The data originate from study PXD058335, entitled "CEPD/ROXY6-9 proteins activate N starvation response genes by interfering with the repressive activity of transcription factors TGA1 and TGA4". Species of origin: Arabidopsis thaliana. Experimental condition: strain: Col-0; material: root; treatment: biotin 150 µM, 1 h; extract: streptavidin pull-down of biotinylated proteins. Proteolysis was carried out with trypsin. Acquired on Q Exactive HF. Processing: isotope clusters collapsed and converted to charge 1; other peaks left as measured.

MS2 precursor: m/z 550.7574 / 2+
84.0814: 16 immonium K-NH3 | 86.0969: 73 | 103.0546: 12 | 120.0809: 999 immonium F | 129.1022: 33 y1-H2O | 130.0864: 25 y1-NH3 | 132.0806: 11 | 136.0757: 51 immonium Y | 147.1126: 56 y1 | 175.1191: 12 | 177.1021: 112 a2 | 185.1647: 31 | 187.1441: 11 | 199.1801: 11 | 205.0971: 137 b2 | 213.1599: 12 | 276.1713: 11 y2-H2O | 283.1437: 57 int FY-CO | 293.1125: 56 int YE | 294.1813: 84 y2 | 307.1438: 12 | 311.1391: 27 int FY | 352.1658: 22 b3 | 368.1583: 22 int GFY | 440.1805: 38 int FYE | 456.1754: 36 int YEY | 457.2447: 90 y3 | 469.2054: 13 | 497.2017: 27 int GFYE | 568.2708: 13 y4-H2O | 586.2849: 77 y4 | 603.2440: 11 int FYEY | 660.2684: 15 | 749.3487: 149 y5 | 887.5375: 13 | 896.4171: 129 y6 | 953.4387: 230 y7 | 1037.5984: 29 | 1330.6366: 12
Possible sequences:
#1 FGFYEYFK 99%
Modifications: none
Calculated mass: 1099.5015 Da
Intensity explained: 90%
Cleavages seen: 7 of 7
Protein match: Mitochondrial phosphate carrier protein 3, mitochondrial (MPT3, Q9FMU6)
Location: 151-158
Taxon: Arabidopsis thaliana
Observed mass: 1099.500 Da
Order not shown by the fragments: none